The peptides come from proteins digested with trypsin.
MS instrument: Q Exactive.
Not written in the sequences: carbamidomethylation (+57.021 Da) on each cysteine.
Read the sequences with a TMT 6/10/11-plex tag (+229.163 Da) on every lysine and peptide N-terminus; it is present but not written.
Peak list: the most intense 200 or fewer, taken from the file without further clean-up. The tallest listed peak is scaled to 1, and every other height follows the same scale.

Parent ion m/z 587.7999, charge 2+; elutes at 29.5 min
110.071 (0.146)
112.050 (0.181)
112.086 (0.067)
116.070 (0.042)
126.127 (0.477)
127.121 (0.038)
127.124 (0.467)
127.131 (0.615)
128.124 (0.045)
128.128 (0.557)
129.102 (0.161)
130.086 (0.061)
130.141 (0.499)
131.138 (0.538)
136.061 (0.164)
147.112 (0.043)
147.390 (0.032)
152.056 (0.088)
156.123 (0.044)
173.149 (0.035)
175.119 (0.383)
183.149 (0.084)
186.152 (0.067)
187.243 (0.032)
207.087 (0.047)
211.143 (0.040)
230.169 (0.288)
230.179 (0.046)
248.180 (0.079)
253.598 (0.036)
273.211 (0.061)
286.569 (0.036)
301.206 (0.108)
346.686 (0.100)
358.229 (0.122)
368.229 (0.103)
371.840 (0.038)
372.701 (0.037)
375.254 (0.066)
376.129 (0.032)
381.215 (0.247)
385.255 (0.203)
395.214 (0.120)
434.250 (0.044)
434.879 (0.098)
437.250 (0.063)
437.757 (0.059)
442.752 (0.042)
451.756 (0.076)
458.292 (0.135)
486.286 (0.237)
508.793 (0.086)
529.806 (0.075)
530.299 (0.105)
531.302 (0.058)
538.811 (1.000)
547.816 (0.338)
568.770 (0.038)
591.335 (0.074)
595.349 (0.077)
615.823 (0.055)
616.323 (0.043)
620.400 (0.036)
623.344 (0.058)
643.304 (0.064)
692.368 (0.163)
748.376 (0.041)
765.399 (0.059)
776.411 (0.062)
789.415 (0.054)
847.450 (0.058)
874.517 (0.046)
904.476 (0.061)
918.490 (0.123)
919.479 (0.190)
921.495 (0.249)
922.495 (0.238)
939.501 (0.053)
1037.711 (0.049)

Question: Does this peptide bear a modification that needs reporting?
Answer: Yes. Present: phosphorylation on S5.

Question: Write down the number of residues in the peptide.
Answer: 8 residues.

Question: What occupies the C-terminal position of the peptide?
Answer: The residue is arginine (R).

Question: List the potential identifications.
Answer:
* AGQHS(ph)PLR (almost certain, 99%)

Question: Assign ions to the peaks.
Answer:
y1	175.119
y3	385.255
b1	301.206
b2	358.229
b3	486.286
b4	623.344
y3-NH3	368.229
y5-H3PO4	591.335
y7-H3PO4	776.411
b5-H3PO4	692.368
b5-H3PO4++	346.686
b6-H3PO4	789.415
b6-H3PO4++	395.214
b7-H3PO4++	451.756
a1	273.211
a3	458.292
a4	595.349
precursor-H3PO4++	538.811
internal PL-CO	183.149
internal PL	211.143
imm(H)	110.071
imm(R-NH3)	112.086
intact tag	230.169
reporter ion	126.127
reporter ion	127.121
reporter ion	127.124
reporter ion	127.131
reporter ion	128.124
reporter ion	128.128
reporter ion	130.141
reporter ion	131.138

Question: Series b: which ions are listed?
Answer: b1, b2, b3 and b4.

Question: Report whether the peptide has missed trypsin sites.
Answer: The peptide contains none.